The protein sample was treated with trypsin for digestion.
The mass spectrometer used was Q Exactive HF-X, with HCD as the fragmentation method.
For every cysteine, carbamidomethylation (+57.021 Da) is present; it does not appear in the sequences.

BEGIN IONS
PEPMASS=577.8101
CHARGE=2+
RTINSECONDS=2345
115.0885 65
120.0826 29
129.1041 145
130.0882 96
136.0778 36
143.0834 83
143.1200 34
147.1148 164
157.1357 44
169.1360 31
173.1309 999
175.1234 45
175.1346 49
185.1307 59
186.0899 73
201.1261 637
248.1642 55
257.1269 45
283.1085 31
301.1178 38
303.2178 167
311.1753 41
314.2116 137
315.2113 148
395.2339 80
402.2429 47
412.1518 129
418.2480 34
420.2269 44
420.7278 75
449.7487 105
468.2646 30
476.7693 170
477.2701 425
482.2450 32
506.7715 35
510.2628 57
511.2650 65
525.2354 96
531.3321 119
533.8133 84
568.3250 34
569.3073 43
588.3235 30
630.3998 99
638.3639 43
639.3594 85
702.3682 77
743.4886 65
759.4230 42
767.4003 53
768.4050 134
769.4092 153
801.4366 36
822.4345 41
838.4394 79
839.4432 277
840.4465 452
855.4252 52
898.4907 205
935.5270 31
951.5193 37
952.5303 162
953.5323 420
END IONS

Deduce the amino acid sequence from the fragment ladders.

A precursor at m/z 577.8101 with charge 2+ means a neutral mass of 1153.606 Da.

y ions in order from the C-terminus, measured from water plus a proton (19.018):
y1 147.1148: +128.0970 = K
y ion 402.2429: +255.1281 = a gap (residues unknown)
y ion 588.3235: +186.0806 = W
y ion 702.3682: +114.0447 = N
y ion 801.4366: +99.0684 = V
y ion 898.4907: +97.0541 = P
End of the y ladder to MH+: 256.12 = tentatively Q + Q

b ladder, starting at 1.007 for a proton, read from the N-terminus:
b2 143.0834: +142.0761 = tentatively A + A
b3 257.1269: +114.0435 = N

So far the sequence reads <142.0761>NPVNW<255.1281>K, with masses in place of the unread parts.

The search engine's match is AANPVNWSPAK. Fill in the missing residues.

AA weighs 142.074, for the gap of 142.0761.
SPA weighs 255.122, for the gap of 255.1281.
Calculated mass 1153.588 Da; observed 1153.606 Da.

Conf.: very high
Peak labels: a2 = 115.09, y1-H2O = 129.10, y1-NH3 = 130.09, b2 = 143.08, y1 = 147.11, y2-NH3 = 201.13, b3 = 257.13, internal NPV = 311.18, y4 = 402.24, y8++ = 449.75, y9++ = 506.77, y5 = 588.32, y6 = 702.37, y7 = 801.44, y8 = 898.49
Apparently also in the isolation window: SLLAEKDFTK (2+), giving y2 = 248.16, b3 = 314.21, y3 = 395.23, y4 = 510.26, y5 = 638.36, y6 = 767.40, y7 = 838.44